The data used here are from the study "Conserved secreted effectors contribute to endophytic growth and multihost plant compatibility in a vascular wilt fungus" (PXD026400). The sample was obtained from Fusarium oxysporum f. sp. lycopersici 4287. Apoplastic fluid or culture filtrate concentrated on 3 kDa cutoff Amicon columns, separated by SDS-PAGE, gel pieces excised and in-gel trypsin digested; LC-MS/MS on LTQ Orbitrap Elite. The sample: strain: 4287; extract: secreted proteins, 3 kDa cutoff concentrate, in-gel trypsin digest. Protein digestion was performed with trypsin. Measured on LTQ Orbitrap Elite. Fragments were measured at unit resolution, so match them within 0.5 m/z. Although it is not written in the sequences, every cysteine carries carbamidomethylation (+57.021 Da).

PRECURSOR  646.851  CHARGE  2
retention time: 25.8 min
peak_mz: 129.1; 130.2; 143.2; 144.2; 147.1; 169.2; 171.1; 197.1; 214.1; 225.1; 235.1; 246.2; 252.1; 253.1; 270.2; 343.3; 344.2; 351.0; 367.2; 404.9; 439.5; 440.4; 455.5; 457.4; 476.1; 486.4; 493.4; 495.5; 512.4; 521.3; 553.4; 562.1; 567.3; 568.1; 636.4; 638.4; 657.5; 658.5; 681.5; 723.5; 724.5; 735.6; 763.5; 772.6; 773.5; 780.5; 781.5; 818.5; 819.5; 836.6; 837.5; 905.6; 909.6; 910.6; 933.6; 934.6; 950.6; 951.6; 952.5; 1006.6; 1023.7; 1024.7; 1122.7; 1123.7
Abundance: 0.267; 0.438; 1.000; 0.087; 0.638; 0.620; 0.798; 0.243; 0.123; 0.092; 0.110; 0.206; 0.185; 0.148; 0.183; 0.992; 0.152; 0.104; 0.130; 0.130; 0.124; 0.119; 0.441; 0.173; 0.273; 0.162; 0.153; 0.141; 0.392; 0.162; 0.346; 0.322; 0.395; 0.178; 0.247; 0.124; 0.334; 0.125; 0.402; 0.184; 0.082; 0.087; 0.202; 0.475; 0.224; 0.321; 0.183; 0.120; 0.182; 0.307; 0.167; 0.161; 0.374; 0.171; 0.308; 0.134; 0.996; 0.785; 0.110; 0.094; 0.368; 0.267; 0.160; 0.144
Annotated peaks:
y1 147.1
y2 246.2
y3 343.3
y4 457.4
y6 657.5
y7 772.6
y8 909.6
y8++ 455.5
y9 1023.7
y9++ 512.4
y10 1122.7
y10++ 562.1
b2 171.1
b3 270.2
b5 521.3
b6 636.4
b7 723.5
b8 836.6
b9 950.6
y4-H2O 439.5
y9-NH3 1006.6
b3-H2O 252.1
b4-NH3 367.2
b8-H2O 818.5
b8-NH3 819.5
a2 143.2
a5 493.4
y6 iso1 658.5
b7 iso1 724.5
y7 iso1 773.5
b8 iso1 837.5
y8 iso1 910.6
y9 iso1 1024.7
y10 iso1 1123.7
Likeliest peptide: AVVNHDSLNPVK (secure, 99%)
Chemical formula: C56H93N17O18; Cleavages seen: 10 of 11; Protein: Uncharacterized protein (FOXG_17014, A0A0J9WBF3); Protein positions: 32-43; Taxon: Fusarium oxysporum; Precursor neutral mass: 1291.687 Da; Order not fixed by the main ion series: A1-V2